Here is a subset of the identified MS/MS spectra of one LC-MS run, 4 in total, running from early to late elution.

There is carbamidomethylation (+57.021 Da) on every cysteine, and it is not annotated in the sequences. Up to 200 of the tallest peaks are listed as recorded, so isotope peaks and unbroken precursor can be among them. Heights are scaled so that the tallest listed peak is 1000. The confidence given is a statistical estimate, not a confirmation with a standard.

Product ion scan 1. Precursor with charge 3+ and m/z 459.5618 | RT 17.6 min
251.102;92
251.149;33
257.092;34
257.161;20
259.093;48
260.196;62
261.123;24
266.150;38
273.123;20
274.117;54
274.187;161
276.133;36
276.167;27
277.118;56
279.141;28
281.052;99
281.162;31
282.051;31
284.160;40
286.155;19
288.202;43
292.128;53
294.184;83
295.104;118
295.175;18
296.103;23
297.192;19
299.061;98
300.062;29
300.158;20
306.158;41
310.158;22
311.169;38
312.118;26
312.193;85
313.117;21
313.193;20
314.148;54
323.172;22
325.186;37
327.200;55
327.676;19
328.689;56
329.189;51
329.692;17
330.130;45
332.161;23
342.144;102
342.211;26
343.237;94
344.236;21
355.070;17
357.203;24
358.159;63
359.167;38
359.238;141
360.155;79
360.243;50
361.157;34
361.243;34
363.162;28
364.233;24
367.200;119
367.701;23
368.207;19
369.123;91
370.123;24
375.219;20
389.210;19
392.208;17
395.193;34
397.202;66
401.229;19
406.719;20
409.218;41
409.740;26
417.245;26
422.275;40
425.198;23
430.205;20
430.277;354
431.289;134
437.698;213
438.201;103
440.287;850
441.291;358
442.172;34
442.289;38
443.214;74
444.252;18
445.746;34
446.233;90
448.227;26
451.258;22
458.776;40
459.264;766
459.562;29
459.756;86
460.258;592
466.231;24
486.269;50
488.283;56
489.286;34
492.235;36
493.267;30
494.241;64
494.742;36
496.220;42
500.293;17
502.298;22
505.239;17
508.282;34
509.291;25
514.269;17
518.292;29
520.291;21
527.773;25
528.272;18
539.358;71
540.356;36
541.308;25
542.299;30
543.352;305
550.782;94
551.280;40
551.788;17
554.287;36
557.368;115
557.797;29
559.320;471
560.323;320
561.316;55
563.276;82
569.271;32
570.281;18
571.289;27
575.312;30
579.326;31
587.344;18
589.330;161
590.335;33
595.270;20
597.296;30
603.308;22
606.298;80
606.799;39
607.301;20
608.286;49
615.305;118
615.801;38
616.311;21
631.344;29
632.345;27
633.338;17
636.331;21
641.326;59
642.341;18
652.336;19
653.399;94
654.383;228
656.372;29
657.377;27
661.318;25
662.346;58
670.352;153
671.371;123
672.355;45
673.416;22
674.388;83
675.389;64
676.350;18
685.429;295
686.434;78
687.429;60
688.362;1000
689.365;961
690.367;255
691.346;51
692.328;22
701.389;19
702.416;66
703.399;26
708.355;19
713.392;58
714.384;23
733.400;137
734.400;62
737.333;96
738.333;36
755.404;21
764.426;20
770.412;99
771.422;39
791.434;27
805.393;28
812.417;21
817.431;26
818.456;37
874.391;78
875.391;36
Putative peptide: FELLHEDTSGTK, probability 0.90
Error: +1.2 ppm | Protein match: Queuine tRNA-ribosyltransferase (tgt, Q1D3B4) | Neutral mass: 1375.664 Da | Order taken from the database: T8-K12
Explained peaks: 493.267 y5, 608.286 y6, 737.333 y7, 874.391 y8, 437.698 y8++, 494.241 y9++, 550.782 y10++, 615.305 y11++, 277.118 b2, 606.298 y11-H2O++, 459.562 prec+++, 438.201 y8++ iso1, 494.742 y9++ iso1, 551.280 y10++ iso1, 606.799 y11-H2O++ iso1, 607.301 y11-H2O++ iso2, 615.801 y11++ iso1, 738.333 y7 iso1, 875.391 y8 iso1
Apparently also in the isolation window: ETFVPPVK/2 at m/z 458.76, with 343.237 y3, 440.287 y4, 539.358 y5, 770.412 b7

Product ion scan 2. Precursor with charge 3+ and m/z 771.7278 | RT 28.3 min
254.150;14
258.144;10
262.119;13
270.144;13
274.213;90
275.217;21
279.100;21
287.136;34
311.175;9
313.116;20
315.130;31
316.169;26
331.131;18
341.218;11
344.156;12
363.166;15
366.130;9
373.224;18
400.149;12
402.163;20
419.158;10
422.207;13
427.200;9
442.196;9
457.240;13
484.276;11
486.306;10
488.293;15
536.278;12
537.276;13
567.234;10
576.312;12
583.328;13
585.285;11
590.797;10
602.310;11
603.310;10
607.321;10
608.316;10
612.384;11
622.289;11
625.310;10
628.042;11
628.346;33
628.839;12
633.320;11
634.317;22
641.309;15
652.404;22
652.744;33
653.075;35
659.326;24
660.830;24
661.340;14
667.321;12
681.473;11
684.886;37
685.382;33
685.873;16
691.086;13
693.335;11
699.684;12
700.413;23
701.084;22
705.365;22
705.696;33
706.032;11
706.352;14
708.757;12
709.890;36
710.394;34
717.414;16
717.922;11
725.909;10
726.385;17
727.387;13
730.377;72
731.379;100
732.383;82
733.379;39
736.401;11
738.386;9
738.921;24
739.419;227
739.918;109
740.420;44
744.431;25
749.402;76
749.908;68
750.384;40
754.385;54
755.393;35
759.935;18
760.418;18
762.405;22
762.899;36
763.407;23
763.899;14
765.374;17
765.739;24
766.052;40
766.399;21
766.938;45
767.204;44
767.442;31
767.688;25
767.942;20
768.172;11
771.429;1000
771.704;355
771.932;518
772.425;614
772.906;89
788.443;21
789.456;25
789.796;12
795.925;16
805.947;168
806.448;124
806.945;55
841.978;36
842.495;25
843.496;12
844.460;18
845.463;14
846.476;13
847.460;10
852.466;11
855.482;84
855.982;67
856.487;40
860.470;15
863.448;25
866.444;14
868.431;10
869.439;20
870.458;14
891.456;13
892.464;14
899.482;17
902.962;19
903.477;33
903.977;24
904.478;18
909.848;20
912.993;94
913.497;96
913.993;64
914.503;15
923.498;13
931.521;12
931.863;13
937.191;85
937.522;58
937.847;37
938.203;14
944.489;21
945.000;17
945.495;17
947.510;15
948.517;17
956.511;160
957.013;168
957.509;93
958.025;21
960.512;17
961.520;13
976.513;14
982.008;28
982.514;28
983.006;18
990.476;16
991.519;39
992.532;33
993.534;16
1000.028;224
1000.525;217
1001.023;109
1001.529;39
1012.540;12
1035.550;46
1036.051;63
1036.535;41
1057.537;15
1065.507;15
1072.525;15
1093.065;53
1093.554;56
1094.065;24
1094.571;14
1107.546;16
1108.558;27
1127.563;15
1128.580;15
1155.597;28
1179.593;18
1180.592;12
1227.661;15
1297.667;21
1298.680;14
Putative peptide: GADASSDVLELNALSEEARPLR, probability 0.99
Error: +0.3 ppm | Neutral mass: 2312.162 Da | Order taken from the database: N12-R22
Explained peaks: 628.346 y11++, 684.886 y12++, 749.402 y13++, 805.947 y14++, 855.482 y15++, 912.993 y16++, 956.511 y17++, 1000.028 y18++, 1035.550 y19++, 1093.065 y20++, 1128.580 y21++, 315.130 b4, 402.163 b5, 852.466 y7-H2O, 947.510 y17-H2O++, 991.519 y18-NH3++, 287.136 a4, 766.052 prec-NH3+++, 685.382 y12++ iso1, 749.908 y13++ iso1, 806.448 y14++ iso1, 806.945 y14++ iso2, 855.982 y15++ iso1, 856.487 y15++ iso2, 913.497 y16++ iso1, 913.993 y16++ iso2, 914.503 y16++ iso3, 957.013 y17++ iso1, 957.509 y17++ iso2, 1000.525 y18++ iso1, 1001.023 y18++ iso2, 1001.529 y18++ iso3, 1036.051 y19++ iso1

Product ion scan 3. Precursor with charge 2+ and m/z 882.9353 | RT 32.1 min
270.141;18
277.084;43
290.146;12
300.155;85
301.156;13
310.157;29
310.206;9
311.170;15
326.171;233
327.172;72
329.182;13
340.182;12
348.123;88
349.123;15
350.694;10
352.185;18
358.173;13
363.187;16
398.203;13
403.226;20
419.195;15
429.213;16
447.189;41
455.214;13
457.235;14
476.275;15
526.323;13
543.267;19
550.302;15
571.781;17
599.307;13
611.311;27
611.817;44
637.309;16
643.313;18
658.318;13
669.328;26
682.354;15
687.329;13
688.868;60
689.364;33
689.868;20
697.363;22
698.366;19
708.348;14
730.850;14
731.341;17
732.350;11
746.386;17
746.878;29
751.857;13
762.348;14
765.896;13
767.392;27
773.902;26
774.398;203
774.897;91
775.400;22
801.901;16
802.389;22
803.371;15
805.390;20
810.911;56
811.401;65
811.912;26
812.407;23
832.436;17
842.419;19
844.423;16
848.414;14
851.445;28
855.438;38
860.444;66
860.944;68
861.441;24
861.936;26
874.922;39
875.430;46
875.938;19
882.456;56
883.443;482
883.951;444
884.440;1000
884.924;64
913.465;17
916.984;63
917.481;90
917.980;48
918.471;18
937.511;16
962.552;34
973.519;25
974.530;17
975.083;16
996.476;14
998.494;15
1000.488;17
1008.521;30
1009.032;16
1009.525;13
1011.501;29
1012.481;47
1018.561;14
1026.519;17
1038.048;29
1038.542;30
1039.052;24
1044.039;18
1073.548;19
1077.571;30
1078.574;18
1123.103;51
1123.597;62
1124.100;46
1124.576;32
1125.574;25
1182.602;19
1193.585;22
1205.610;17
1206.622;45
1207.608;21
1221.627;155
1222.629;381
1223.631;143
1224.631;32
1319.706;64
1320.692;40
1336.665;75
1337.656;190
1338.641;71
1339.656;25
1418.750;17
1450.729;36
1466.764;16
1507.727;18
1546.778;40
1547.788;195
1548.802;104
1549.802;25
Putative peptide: AM[Oxidation]PIDPLEGQFFIDR, probability 0.90
Error: +0.4 ppm | Protein match: PilG (pilG, O30384) | Neutral mass: 1763.856 Da | Order taken from the database: A1-M2, P3-I4, E8-Q10, D14-R15
Explained peaks: 290.146 y2, 403.226 y3, 550.302 y4, 697.363 y5, 1011.501 y8, 1124.576 y9, 1221.627 y10, 611.311 y10++, 1336.665 y11, 1546.778 y13, 773.902 y13++, 429.213 b4, 698.366 y5 iso1, 1125.574 y9 iso1

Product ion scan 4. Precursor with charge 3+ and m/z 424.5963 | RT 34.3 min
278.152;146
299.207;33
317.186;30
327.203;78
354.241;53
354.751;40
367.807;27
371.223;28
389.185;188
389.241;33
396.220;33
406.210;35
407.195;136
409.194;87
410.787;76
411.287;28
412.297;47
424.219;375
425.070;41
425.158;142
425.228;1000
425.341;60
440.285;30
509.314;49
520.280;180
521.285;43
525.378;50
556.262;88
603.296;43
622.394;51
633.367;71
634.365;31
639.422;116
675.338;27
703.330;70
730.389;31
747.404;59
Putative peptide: LKGLINLIEMK, probability 0.99
Error: -0.9 ppm | Protein match: Elongation factor G 1 (fusA1, Q1D9P5) | Neutral mass: 1270.767 Da | Order taken from the database: L1-G3, M10-K11
Explained peaks: 278.152 y2, 407.195 y3, 520.280 y4, 633.367 y5, 317.186 y5++, 747.404 y6, 299.207 b3, 412.297 b4, 525.378 b5, 639.422 b6, 389.185 y3-H2O, 730.389 y6-NH3, 622.394 b6-NH3, 521.285 y4 iso1

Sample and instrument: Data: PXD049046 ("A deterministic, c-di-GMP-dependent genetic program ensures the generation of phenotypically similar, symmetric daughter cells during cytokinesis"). The material is from Myxococcus xanthus. Conditions of this sample: material: cells; treatment: biotin 100 µM and cephalexin 35 µg/ml; time: 4 h; medium: 1% CTT liquid medium; extract: streptavidin enrichment of biotinylated proteins, on-bead tryptic digest. Digested with trypsin. Spectra were recorded on Orbitrap Exploris 480 using HCD fragmentation.